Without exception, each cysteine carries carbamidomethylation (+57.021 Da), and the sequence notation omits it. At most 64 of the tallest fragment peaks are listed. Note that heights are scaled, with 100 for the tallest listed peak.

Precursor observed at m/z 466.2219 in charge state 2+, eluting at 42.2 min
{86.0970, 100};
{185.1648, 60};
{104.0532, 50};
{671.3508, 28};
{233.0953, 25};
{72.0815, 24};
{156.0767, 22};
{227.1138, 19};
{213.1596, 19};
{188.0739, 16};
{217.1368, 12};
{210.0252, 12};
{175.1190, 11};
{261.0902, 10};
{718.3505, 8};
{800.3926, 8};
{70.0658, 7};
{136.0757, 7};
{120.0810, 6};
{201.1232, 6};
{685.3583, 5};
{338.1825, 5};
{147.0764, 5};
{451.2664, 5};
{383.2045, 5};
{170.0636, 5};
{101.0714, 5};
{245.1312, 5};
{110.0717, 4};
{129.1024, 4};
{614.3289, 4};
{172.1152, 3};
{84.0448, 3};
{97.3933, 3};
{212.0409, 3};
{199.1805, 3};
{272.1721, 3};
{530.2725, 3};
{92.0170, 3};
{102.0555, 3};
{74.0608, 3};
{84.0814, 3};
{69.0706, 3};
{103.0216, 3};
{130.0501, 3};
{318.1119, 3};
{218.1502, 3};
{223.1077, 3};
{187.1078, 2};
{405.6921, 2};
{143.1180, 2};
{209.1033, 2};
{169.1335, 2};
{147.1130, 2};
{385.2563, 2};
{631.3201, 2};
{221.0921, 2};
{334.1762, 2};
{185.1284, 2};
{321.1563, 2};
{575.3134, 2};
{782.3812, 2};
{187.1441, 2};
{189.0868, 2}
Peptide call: MEGYLYR
Probability correct: 0.99
Chemical formula: C42H62N10O12S
Calculated mass: 930.4269 Da
Error: +2.5 ppm
Bond coverage: 6 of 6
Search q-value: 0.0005
Measured neutral mass: 930.429 Da
Peak assignments: [(84.04, "immonium E-18"), (86.10, "immonium L/I"), (102.06, "immonium E"), (104.05, "immonium M"), (136.08, "immonium Y"), (175.12, "y1"), (221.09, "GY internal"), (233.10, "a2"), (261.09, "b2"), (318.11, "b3"), (321.16, "y2-17"), (334.18, "GYL internal"), (338.18, "y2"), (451.27, "y3"), (614.33, "y4"), (671.35, "y5"), (782.38, "y6-18"), (800.39, "y6")]

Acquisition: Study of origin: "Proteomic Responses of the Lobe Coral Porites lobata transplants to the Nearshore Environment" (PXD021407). The sample was prepared from Porites lobata. Conditions of this sample: material: coral fragment; extract: host S9 post-mitochondrial protein fraction, tryptic digest. Proteolysis was carried out with trypsin. Instrument: Q Exactive, HCD.